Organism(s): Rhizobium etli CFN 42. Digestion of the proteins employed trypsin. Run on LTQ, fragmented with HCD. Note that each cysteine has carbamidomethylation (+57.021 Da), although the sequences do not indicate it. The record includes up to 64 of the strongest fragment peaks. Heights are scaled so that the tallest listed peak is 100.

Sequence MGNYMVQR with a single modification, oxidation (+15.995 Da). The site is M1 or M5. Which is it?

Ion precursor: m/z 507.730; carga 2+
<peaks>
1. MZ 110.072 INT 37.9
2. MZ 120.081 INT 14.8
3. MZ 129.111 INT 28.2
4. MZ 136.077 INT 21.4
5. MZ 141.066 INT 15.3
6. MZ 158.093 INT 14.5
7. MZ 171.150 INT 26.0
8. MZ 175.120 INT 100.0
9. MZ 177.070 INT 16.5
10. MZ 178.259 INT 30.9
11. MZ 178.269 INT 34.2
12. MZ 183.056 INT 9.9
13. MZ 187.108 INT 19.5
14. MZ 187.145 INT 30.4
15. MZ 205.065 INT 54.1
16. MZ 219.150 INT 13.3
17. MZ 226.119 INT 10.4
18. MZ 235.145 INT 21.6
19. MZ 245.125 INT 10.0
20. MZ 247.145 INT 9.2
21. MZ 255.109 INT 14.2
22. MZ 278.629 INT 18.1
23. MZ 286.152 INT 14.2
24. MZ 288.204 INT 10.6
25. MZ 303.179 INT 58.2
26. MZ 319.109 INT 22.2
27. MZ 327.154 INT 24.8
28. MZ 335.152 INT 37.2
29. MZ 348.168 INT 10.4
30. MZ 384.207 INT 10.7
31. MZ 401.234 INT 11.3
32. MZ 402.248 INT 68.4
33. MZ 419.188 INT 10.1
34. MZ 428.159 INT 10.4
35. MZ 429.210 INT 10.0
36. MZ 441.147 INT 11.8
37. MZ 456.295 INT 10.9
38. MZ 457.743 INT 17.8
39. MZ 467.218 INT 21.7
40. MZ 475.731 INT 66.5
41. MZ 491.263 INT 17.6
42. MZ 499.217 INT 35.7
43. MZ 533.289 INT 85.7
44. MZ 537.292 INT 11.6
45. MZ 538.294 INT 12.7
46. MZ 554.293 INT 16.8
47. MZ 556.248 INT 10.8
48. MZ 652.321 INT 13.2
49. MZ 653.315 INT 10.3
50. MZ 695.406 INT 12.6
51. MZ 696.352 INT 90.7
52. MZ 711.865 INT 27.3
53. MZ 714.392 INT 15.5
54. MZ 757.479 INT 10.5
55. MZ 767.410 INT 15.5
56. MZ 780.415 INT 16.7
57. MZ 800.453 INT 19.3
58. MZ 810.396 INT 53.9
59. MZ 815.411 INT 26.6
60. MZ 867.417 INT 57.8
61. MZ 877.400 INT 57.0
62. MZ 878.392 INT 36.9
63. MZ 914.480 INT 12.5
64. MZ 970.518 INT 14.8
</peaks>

It is on M1, making the peptide M[+15.9949]GNYMVQR. ion(s): y4 at 533.289, y5 at 696.352 and y7 at 867.417 | fits: M1 | does not fit: M5.

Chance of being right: 99%
Matched peaks:
136.08  imm(Y)
141.07  b2-CH4SO
158.09  y1-NH3
175.12  y1
177.07  a2
205.07  b2
255.11  b3-CH4SO
286.15  y2-NH3
303.18  y2
319.11  b3
402.25  y3
475.73  precursor-CH4SO(2+)
499.22  precursor-NH3(2+)
533.29  y4
696.35  y5
810.40  y6
867.42  y7